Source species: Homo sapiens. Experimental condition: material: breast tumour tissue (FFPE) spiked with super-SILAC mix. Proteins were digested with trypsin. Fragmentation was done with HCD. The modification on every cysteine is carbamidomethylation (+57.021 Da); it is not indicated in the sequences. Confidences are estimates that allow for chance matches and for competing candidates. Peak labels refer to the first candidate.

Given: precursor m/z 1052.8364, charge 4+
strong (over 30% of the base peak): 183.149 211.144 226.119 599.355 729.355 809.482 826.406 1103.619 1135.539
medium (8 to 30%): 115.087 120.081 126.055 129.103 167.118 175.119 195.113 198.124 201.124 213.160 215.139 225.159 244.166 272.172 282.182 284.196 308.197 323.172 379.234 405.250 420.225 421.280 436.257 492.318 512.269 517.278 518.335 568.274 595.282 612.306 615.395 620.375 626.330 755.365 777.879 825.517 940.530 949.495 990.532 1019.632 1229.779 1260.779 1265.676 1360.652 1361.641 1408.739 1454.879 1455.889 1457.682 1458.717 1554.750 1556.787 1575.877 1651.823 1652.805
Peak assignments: y1 = 175.119; y2 = 272.172; y5 = 626.330; y6 = 755.365; y10 = 1135.539; y10++ = 568.274; y12 = 1360.652; y13 = 1457.682; y13++ = 729.355; y14 = 1554.750; y14++ = 777.879; y15 = 1651.823; y15++ = 826.406; b6 = 612.306; b10 = 990.532; b11 = 1103.619; b6-NH3 = 595.282; internal PLA = 282.182; internal PPL = 308.197; internal QPP = 323.172; internal PPLA = 379.234; internal LPPP = 405.250; internal PQPP = 420.225; internal PLPL = 421.280; internal QPPL = 436.257; internal PPLAL = 492.318; internal PQPPP = 517.278; internal PPLPL = 518.335; internal PPPPPL = 599.355
Top candidate: QLGGQQPPLALPPPPPLPLPLPLPQPPPPQPPADEQPEPR
Confidence: probable
Mods: none | Chemical formula: C197H307N49O53 | Monoisotopic mass: 4207.2834 Da | Source protein: Choline kinase alpha (CHKA, P35790) | Position in protein: 47-86 | Species: Homo sapiens | Precursor neutral mass: 4207.316 Da | Residues whose order the peaks leave open: Q1-Q6, P7-A10, P12-Q25, P29-Q30, P31-D34, Q36-E38